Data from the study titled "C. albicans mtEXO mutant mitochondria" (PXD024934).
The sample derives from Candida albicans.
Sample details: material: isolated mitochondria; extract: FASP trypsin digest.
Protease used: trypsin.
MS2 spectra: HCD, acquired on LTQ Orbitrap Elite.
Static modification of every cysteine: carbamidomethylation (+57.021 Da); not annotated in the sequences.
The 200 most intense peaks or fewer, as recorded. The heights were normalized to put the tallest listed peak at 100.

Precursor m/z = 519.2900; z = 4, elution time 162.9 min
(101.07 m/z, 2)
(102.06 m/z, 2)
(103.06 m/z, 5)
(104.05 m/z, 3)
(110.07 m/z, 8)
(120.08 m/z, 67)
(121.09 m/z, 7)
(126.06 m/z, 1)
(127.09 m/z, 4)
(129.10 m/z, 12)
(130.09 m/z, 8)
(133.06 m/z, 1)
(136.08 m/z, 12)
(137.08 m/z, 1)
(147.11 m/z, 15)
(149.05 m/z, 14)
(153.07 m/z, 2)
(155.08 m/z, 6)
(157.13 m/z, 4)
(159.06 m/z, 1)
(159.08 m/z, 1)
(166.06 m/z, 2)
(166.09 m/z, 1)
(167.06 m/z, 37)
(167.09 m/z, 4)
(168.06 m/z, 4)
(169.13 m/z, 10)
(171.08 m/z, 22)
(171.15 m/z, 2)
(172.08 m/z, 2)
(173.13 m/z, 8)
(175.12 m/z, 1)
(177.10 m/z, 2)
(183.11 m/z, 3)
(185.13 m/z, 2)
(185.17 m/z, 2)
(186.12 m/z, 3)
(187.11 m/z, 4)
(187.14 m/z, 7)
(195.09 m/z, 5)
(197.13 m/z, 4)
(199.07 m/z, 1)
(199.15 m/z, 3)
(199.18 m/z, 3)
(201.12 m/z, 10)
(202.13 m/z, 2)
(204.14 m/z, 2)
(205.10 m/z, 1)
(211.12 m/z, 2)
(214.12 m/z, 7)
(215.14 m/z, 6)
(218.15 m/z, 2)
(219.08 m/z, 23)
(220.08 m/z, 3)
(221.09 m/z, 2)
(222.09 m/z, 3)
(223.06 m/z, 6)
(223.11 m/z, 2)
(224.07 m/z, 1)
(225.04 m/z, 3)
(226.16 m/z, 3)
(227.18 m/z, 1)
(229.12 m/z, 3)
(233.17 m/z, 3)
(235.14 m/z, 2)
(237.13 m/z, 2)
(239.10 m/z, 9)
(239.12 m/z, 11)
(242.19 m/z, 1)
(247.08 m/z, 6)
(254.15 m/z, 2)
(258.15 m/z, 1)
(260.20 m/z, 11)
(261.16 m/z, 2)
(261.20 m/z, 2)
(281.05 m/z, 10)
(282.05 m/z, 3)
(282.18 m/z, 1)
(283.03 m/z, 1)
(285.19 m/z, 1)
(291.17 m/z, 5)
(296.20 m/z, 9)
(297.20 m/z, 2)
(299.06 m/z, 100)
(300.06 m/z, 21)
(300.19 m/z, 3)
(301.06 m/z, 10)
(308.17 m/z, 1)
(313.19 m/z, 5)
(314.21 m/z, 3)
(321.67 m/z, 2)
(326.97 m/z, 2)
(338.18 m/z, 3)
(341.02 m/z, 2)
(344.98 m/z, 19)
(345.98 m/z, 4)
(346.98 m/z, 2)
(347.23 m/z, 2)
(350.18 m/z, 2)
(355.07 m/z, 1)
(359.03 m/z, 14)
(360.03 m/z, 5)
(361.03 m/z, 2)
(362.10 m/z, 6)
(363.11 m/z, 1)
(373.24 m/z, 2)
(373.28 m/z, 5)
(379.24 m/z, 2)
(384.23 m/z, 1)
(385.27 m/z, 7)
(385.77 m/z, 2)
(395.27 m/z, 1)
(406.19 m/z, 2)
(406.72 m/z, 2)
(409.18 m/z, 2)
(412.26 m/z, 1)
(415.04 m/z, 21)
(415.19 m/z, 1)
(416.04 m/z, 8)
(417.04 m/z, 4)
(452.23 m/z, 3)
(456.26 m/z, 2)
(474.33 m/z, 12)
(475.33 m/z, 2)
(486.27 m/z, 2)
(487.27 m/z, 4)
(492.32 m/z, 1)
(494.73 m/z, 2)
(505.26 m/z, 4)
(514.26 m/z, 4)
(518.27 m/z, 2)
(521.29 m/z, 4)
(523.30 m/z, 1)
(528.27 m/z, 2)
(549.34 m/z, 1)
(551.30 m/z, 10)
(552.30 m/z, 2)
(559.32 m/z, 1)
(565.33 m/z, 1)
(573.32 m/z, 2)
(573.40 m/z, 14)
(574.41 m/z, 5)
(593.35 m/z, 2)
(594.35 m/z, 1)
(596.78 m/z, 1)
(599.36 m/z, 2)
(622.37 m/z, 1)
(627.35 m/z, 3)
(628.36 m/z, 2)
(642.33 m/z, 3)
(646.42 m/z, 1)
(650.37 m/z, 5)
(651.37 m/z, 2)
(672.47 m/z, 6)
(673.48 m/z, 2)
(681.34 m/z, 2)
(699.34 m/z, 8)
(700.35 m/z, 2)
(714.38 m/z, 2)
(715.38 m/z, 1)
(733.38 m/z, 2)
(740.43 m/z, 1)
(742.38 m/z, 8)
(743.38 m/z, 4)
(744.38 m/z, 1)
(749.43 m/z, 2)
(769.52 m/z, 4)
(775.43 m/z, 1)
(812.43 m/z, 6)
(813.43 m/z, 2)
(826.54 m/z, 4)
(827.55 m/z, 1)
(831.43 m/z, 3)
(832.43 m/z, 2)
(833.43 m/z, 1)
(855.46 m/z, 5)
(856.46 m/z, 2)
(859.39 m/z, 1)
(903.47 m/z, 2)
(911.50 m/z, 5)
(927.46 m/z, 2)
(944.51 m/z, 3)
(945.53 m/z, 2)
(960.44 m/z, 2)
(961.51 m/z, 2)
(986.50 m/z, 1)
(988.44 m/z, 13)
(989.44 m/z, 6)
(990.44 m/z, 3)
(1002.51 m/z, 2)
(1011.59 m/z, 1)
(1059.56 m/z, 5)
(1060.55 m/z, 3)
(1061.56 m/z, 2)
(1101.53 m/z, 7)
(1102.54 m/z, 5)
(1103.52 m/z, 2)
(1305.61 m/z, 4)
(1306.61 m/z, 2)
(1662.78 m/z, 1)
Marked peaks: 147.11 -> y(1); 260.20 -> y(2); 373.28 -> y(3); 187.14 -> y(3)^2+; 474.33 -> y(4); 573.40 -> y(5); 672.47 -> y(6); 769.52 -> y(7); 385.27 -> y(7)^2+; 826.54 -> y(8); 247.08 -> b(2); 362.10 -> b(3); 988.44 -> b(8); 494.73 -> b(8)^2+; 1101.53 -> b(9); 1305.61 -> b(11); 129.10 -> y(1)-18; 130.09 -> y(1)-17; 242.19 -> y(2)-18; 742.38 -> b(13)-18^2+; 219.08 -> a(2); 254.15 -> int(GPV); 282.18 -> int(VVT-18); 296.20 -> int(PVV); 300.19 -> int(VVT); 314.21 -> int(VTL); 514.26 -> int(VREE); 102.06 -> imm E; 104.05 -> imm M; 120.08 -> imm F; 121.09 -> imm F M+1; 220.08 -> a(2) M+1; 261.20 -> y(2) M+1; 297.20 -> int(PVV) M+1; 363.11 -> b(3) M+1; 385.77 -> y(7)^2+ M+1; 475.33 -> y(4) M+1; 574.41 -> y(5) M+1; 673.48 -> y(6) M+1; 989.44 -> b(8) M+1; 990.44 -> b(8) M+2; 1102.54 -> b(9) M+1; 1306.61 -> b(11) M+1
Proposed peptide: DMDIVREEIFGPVVTLIK
Assignment confidence: high, 99%
Molecular formula: C94H156N22O28S; Monoisotopic mass: 2073.1180 Da; Error: +6.2 ppm; Matched intensity: 31%; Bond coverage: 12 of 17; From protein: Aldehyde dehydrogenase (NAD(P)(+)) (ALD5, A0A1D8PGT5); Residues: 392-409; Protein's organism: Candida albicans; Neutral mass: 2073.131 Da; Stretches of unproven order: D1-M2, I4-E8